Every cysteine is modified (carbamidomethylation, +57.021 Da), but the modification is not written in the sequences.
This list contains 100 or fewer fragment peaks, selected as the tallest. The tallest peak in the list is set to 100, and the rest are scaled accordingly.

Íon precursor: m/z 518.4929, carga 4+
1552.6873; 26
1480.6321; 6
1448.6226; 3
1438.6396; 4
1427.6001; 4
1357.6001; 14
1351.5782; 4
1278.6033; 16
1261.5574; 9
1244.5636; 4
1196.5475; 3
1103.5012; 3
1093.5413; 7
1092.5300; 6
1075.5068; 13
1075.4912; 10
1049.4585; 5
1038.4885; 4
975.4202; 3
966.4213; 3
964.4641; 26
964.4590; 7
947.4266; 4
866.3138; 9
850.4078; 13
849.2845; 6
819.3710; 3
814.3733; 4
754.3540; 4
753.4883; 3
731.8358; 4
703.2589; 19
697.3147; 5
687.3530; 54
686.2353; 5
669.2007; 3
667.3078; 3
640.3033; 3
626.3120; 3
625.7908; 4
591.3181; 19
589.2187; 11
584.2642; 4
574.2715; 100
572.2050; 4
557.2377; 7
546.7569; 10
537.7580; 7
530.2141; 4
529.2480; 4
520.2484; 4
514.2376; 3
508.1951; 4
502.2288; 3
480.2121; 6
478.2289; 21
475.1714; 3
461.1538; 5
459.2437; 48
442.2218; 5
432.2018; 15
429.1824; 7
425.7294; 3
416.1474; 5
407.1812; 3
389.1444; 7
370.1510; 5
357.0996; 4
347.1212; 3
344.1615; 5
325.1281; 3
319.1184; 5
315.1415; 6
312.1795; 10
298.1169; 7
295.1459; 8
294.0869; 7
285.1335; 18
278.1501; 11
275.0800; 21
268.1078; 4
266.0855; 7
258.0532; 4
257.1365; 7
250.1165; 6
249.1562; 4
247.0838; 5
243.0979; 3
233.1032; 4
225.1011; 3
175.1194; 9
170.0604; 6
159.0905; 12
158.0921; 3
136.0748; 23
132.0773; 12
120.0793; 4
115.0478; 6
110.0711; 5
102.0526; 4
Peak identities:
  278.1501 y2+ +MK
  478.2289 y4+ +AE
  591.3181 y5+ +L
  285.1335 b2+ +FH
  432.2018 b3+ +F
  529.2480 b4+ +P
  814.3733 b7+ +GDI
  1038.4885 b9+ +HS
  625.7908 b11++ +PD
  1351.5782 b12+ +T
  1480.6321 b13+ +E
  1103.5012 y10-NH3+
  667.3078 b12-H2O++
  731.8358 b13-H2O++
  257.1365 a2+
  514.2376 prec-NH3++++
  110.0711 imm. H
  120.0793 imm. F
Match: FHFPGDIHSPDTELAEMK
Estimated probability: 0.99
Alternatives: none
Theoretical neutral mass: 2069.9517 Da
Share of listed intensity explained: 16%
Backbone bonds with an ion: 10 of 17
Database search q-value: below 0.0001
Precursor neutral mass: 2069.942 Da
Likely interfering peptide: NCWQNYLDFHR/3 at m/z 518.23, with y1+ 175.1194, b2+ 275.0800, y3+ 459.2437, b3+ 461.1538, y4+ 574.2715, b4+ 589.2187, y5+ 687.3530, b5+ 703.2589, b6+ 866.3138, y7+ 964.4590

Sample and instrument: Proteolysis was carried out with trypsin.